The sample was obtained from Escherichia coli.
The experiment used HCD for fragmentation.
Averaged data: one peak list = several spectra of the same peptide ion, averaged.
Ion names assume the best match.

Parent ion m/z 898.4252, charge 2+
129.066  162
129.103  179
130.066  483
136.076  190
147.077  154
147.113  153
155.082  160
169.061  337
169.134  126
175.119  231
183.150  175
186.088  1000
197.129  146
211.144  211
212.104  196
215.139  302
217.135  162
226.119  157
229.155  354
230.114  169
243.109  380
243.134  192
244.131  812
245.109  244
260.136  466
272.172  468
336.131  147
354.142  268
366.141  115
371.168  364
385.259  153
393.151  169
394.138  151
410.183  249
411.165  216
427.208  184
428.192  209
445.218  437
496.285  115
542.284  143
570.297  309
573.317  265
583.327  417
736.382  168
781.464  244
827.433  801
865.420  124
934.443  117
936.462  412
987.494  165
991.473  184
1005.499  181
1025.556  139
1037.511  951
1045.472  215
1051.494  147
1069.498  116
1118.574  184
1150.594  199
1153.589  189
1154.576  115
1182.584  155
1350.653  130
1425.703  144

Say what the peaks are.
y1 +R 175.119
y2 +P 272.172
y3 +L 385.259
y5 +GM 573.317
y6 +Y 736.382
y7 +E 865.420
y8 +A 936.462
y9 +T 1037.511
y10 +I 1150.594
b2 +GQ 186.088
b3 +G 243.109
b4 +Q 371.168
b5 +G 428.192
y11-H2O 1350.653
b2-NH3 169.061
b4-NH3 354.142
b5-H2O 410.183
b5-NH3 411.165
immonium Y 136.076

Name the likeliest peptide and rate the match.
1) GQGQGW(diox)ITAEYGMLPR 99%